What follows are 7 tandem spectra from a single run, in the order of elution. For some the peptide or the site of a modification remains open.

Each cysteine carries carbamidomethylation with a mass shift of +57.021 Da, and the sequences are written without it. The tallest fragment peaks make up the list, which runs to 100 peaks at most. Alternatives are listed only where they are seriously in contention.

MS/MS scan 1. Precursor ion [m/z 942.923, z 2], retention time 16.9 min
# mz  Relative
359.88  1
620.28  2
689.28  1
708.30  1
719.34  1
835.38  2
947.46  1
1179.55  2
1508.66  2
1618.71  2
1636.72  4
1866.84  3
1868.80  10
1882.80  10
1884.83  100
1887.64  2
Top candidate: FTQNSESGSLDVDQETK (90%)
Modifications: none
Specificity: one end was not made by the enzyme
Order not fixed by the main ion series: F1-T2, Q3-S9, L10-V12, D13-Q14, E15-K17
Fragment matches: 1636.72 = y15; 1508.66 = b14; 620.28 = y5; 1618.71 = y15-H2O; 947.46 = y8; 689.28 = b6-H2O

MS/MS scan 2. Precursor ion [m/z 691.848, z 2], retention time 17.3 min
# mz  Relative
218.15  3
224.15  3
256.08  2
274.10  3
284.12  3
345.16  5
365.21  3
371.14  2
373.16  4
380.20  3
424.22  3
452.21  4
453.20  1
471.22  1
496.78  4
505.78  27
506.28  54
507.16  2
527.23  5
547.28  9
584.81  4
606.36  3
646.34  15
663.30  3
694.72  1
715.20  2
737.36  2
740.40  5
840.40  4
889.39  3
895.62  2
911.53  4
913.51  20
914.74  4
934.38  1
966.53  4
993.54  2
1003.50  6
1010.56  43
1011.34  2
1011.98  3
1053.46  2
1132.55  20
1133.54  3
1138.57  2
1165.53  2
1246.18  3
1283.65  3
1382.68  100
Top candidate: HLEGPEPEYLAK (50%); else something else (50%)
Fragment matches: 1382.68 = prec; 1132.55 = y10; 1003.50 = y9; 663.30 = b6; 218.15 = y2; 380.20 = b3; 889.39 = b8; 1165.53 = b10

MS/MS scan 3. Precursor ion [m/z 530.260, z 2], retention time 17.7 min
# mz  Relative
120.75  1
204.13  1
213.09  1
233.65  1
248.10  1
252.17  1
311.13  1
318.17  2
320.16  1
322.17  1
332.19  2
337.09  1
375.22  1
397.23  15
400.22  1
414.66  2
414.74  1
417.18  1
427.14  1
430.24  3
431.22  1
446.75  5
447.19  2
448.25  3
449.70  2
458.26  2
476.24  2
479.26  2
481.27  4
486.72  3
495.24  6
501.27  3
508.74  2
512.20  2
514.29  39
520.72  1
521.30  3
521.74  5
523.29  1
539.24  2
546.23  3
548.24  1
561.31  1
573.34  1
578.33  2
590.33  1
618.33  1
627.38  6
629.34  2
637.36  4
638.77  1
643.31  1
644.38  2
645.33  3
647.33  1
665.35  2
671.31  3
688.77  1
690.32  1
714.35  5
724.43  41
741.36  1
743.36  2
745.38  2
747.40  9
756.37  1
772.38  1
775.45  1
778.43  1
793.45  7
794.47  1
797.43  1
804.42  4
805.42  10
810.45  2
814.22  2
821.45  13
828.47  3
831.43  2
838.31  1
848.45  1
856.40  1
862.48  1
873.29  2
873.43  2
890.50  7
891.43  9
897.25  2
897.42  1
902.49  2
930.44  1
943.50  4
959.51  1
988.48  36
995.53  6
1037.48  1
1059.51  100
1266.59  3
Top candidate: APS[Phospho]PLPVNGK (99%)
Modifications: phosphorylation on S3
Order not fixed by the main ion series: P6-V7, G9-K10
Fragment matches: 1059.51 = prec; 724.43 = y7; 514.29 = y5; 988.48 = y9; 397.23 = y8-H3PO4^2; 891.43 = y8; 793.45 = y8-H3PO4; 890.50 = y9-H3PO4; 627.38 = y6; 481.27 = prec-H3PO4^2; 671.31 = internal PS[Phospho]PLPV; 448.25 = b5-H3PO4; 546.23 = b5; 318.17 = y3; 873.43 = y8-H2O; 644.38 = b7-H3PO4; 578.33 = internal PLPVNG; 400.22 = y4-NH3; 856.40 = b8

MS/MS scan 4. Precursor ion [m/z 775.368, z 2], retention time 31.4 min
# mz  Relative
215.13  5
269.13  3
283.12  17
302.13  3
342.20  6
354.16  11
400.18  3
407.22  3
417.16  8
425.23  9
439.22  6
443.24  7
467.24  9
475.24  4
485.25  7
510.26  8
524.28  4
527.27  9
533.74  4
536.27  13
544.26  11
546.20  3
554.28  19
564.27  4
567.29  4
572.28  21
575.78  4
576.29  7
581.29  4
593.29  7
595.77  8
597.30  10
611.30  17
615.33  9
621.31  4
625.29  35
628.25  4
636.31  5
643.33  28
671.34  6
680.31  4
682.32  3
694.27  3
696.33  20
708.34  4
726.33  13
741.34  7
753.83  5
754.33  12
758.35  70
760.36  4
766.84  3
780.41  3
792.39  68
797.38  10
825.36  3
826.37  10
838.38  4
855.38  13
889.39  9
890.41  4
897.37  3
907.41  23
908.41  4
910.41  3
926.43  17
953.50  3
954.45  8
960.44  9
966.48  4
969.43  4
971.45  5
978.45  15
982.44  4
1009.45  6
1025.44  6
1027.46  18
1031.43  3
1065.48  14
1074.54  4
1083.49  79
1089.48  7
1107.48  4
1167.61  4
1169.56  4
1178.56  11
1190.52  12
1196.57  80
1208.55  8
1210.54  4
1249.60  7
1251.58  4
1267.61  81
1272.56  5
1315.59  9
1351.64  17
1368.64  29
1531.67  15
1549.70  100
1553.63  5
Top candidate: ELVTEADPNGGIATY (99%)
Modifications: none
Specificity: one end was not made by the enzyme
Order not fixed by the main ion series: E1-V3, P8-N9
Fragment matches: 1267.61 = b13; 1196.57 = b12; 1083.49 = b11; 758.35 = b7; 792.39 = y8; 1368.64 = b14; 643.33 = b6; 907.41 = y9; 572.28 = b5; 554.28 = b5-H2O; 283.12 = y2; 1351.64 = b14-NH3; 978.45 = y10; 1065.48 = b11-H2O; 1190.52 = y12-H2O; 1178.56 = b12-H2O; 354.16 = y3; 467.24 = y4; 889.39 = y9-H2O; 960.44 = y10-H2O; 425.23 = b4-H2O; 615.33 = a6; 1208.55 = y12; 510.26 = internal PNGGIA; 417.16 = internal TEAD; 1249.60 = b13-H2O; 1089.48 = y11-H2O; 443.24 = b4; 342.20 = b3; 1009.45 = b10-NH3; 969.43 = b9; 1107.48 = y11; 581.29 = y6; 766.84 = prec-NH3^2; 302.13 = internal TEA

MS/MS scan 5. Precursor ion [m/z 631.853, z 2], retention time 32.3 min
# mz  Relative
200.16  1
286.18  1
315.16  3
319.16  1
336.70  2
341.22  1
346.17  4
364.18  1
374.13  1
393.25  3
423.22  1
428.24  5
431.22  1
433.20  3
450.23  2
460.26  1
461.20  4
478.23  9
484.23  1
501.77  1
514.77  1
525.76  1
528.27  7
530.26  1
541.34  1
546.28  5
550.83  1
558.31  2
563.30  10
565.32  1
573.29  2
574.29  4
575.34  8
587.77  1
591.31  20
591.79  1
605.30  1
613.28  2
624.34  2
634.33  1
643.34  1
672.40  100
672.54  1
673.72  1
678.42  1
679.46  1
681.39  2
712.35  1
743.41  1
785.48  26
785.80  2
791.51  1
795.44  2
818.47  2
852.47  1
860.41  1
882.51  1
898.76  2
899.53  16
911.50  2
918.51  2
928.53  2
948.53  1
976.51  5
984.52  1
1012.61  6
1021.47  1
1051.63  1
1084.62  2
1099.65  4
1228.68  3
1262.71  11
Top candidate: YSLNLPVSTLR (99%)
Modifications: none
Specificity: one end was not made by the enzyme
Order not fixed by the main ion series: V7-R11
Fragment matches: 672.40 = y6; 785.48 = y7; 591.31 = b5; 899.53 = y8; 478.23 = b4; 575.34 = y5; 1012.61 = y9; 461.20 = b4-NH3; 1099.65 = y10; 574.29 = b5-NH3; 393.25 = y7^2; 315.16 = internal SLN; 336.70 = y6^2; 573.29 = b5-H2O; 558.31 = y5-NH3; 364.18 = b3; 882.51 = y8-NH3; 341.22 = internal LNL

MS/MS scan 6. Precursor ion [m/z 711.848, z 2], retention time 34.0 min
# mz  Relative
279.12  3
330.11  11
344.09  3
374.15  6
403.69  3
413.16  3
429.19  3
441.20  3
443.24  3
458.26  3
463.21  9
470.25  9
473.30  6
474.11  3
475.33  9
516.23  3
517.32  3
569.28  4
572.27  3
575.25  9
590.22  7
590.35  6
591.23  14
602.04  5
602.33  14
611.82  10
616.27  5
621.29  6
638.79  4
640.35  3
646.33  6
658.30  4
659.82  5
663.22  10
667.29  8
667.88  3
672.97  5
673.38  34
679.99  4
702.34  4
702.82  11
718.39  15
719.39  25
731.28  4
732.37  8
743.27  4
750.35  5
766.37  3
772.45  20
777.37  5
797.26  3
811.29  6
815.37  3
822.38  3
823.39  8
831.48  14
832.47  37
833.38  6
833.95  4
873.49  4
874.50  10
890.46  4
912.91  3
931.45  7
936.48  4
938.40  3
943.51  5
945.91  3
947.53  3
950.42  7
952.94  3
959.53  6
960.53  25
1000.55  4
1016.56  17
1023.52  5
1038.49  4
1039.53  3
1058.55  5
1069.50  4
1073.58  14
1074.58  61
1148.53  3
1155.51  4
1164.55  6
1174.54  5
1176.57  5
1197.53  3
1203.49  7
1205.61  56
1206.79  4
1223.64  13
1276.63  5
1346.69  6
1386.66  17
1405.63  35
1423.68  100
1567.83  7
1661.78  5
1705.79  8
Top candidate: DTMGGQIEDLITK at M+2 (75%); else something else (25%)
Fragment matches: 1074.58 = y10 13C; 960.53 = y8 13C; 719.39 = y6 13C; 1016.56 = y9; 718.39 = y6; 831.48 = y7; 1073.58 = y10; 591.23 = b6 13C; 330.11 = b3-H2O; 590.22 = b6; 959.53 = y8; 1155.51 = b11-H2O; 702.34 = prec-NH3^2

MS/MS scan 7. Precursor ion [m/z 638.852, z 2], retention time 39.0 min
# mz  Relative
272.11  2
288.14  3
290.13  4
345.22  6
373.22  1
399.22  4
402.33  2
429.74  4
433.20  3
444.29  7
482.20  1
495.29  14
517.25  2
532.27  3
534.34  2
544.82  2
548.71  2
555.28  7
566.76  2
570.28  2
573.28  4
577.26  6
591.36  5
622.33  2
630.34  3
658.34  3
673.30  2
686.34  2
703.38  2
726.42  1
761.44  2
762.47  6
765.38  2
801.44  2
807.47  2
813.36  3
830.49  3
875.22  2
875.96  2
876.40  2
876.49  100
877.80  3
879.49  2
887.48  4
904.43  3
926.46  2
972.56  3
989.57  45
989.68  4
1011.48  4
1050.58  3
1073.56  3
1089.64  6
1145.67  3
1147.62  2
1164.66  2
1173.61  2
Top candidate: MGVLN[Deamidated]GLFVLGR (95%)
Modifications: deamidation on N5
Order not fixed by the main ion series: N5-G6, L10-R12
Fragment matches: 876.49 = y8; 989.57 = y9; 495.29 = y9^2; 444.29 = y4; 345.22 = y3; 591.36 = y5; 573.28 = b6; 399.22 = internal LN[Deamidated]GL; 630.34 = prec-NH3^2; 1145.67 = y11; 433.20 = internal N[Deamidated]GLF; 972.56 = y9-NH3; 288.14 = b3; 544.82 = y10^2; 686.34 = b7

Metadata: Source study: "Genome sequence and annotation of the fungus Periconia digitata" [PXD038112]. organism=Periconia digitata. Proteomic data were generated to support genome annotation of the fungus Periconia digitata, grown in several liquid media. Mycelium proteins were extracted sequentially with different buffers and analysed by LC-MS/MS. Sample details: strain: Y3 (CNCM I-4278); material: mycelium. The peptides result from digestion with trypsin. Acquisition was done on timsTOF Pro.